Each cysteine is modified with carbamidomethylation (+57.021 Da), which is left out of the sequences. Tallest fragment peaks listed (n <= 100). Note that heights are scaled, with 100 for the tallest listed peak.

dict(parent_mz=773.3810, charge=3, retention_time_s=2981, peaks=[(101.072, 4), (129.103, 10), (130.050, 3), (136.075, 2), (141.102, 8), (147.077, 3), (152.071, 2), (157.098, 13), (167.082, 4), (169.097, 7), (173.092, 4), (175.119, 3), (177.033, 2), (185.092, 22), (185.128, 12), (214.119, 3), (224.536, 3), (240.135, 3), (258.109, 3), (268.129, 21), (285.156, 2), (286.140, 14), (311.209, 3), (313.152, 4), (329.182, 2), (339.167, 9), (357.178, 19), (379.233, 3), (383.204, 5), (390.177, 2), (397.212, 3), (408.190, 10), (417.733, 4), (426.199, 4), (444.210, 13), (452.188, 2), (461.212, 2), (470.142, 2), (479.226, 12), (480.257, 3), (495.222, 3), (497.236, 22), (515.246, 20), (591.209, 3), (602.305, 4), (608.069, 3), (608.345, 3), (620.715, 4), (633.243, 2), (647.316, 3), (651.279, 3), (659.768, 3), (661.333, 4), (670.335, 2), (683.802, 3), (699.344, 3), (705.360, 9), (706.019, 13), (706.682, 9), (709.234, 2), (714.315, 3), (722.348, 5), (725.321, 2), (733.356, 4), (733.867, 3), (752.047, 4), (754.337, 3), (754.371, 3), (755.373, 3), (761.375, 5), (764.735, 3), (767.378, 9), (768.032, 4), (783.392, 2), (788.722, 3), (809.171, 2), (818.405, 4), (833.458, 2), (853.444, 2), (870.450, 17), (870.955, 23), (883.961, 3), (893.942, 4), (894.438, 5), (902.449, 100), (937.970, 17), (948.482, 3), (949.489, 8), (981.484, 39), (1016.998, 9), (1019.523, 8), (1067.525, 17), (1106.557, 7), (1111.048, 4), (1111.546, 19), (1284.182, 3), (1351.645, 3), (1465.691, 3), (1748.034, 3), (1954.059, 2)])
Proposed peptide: PSTASAPAAVNSSASADKPLSNM[+15.9949]K
Chance of being right: 99%
Formula: C95H160N28O37S; Theoretical neutral mass: 2317.1220 Da; Matched intensity: 71%; Backbone bonds with an ion: 17 of 23; Order not shown by the fragments: P7-A8, S12-A14, P19-L20, N22-K24
Peak assignments:
mz,ion
408.190,y3 +NM[+15.9949]K
495.222,y4 +S
705.360,y6 +PL
833.458,y7 +K
948.482,y8 +D
1019.523,y9 +A
1106.557,y10 +S
1351.645,y13 +SSA
1465.691,y14 +N
733.356,y14^2+
818.405,y16^2+ +AV
902.449,y18^2+ +PA
937.970,y19^2+ +A
981.484,y20^2+ +S
1016.998,y21^2+ +A
1067.525,y22^2+ +T
1111.048,y23^2+ +S
185.092,b2 +PS
286.140,b3 +T
357.178,b4 +A
444.210,b5 +S
515.246,b6 +A
754.371,b9 +PAA
853.444,b10 +V
129.103,y1-18
870.450,y18-64^2+
893.942,y18-17^2+
167.082,b2-18
268.129,b3-18
339.167,b4-18
426.199,b5-18
497.236,b6-18
949.489,b11-18
157.098,a2
329.182,a4
752.047,p-64^3+
767.378,p-18^3+
141.102,internal AP-28
169.097,internal AP
173.092,internal TA
214.119,internal VN
240.135,internal APA
285.156,internal AVN
870.955,y18-64^2+ isotope
894.438,y18-17^2+ isotope

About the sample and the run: Species of origin: Homo sapiens. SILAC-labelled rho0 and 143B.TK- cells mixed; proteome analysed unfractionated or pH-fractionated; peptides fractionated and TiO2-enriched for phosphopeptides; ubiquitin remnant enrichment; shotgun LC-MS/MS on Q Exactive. Fragmentation used: HCD.